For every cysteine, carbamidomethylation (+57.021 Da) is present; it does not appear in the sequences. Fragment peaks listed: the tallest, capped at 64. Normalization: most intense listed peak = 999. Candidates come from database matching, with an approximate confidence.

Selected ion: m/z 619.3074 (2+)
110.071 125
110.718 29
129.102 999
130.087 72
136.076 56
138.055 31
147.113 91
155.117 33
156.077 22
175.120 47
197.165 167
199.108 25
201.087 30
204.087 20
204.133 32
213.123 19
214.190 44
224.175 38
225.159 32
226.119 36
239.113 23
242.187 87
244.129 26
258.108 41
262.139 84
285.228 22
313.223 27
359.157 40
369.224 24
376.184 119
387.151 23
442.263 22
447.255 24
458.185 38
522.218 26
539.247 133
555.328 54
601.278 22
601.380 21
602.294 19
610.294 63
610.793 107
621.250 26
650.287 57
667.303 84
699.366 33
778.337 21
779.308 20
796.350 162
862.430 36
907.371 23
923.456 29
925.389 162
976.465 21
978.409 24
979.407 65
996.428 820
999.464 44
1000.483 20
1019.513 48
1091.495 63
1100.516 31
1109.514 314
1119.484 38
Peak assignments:
* 129.10 = y1-H2O
* 130.09 = y1-NH3
* 136.08 = imm(Y)
* 147.11 = y1
* 201.09 = AE internal
* 214.19 = a2
* 224.18 = b2-H2O
* 225.16 = b2-NH3
* 242.19 = b2
* 244.13 = y2-H2O
* 258.11 = EQ internal
* 262.14 = y2
* 285.23 = a3
* 313.22 = b3
* 359.16 = y3-NH3
* 376.18 = y3
* 387.15 = EEQ internal
* 442.26 = b4
* 458.19 = AEEQ internal
* 522.22 = y4-NH3
* 539.25 = y4
* 610.29 = precursor-H2O²⁺
* 610.79 = precursor-NH3²⁺
* 667.30 = y5
* 699.37 = b6
* 778.34 = y6-H2O
* 796.35 = y6
* 862.43 = b7
* 907.37 = y7-H2O
* 925.39 = y7
* 976.47 = b8
* 978.41 = y8-H2O
* 979.41 = y8-NH3
* 996.43 = y8
* 1091.50 = b9
* 1109.51 = y9
Possible identities:
- KIAEEQYNDK (99%)
Mods: none | Calculated mass: 1236.5986 Da | Precursor mass error: +1.3 ppm | Explained intensity: 79% | Bonds covered: 9 of 9 | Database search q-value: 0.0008 | Organism: Danio rerio

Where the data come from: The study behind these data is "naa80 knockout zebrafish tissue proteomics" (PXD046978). The biological material was derived from Danio rerio. Peptides were produced with trypsin as the protease. The spectra come from Orbitrap Exploris 480, and fragmentation was by HCD.